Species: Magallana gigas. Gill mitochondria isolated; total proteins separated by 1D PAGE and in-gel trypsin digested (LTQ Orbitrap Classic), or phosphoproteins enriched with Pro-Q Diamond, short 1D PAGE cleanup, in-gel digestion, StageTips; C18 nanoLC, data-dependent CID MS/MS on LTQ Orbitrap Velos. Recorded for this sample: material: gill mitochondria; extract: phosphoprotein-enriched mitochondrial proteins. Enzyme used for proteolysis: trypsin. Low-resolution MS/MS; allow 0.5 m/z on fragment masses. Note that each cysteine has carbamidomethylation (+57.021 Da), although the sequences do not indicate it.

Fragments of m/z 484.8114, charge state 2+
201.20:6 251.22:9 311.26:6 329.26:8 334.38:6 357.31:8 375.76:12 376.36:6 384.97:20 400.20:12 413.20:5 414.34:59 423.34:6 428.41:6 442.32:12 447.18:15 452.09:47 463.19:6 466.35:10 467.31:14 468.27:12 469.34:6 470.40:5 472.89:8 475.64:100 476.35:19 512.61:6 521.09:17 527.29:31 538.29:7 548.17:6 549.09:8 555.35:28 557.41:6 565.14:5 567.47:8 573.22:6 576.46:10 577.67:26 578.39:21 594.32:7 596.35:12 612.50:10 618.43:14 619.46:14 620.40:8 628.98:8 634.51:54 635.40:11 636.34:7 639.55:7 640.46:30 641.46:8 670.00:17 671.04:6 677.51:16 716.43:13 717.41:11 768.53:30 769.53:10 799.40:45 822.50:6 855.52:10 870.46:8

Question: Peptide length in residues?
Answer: Number of residues: 9.

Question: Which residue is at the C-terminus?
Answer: Lysine, i.e. K.

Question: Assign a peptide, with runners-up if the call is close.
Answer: LSQILGPLK (very strong)

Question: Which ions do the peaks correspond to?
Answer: [(357.31, "y3"), (414.34, "y4"), (527.29, "y5"), (640.46, "y6"), (768.53, "y7"), (384.97, "y7(2+)"), (855.52, "y8"), (428.41, "y8(2+)"), (201.20, "b2"), (329.26, "b3"), (442.32, "b4"), (555.35, "b5"), (612.50, "b6"), (822.50, "b8"), (311.26, "b3-H2O"), (538.29, "b5-NH3"), (594.32, "b6-H2O"), (475.64, "precursor-H2O(2+)"), (641.46, "y6+i"), (769.53, "y7+i")]

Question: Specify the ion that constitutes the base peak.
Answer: m/z 475.64 is precursor-H2O(2+): the whole peptide after loss of water.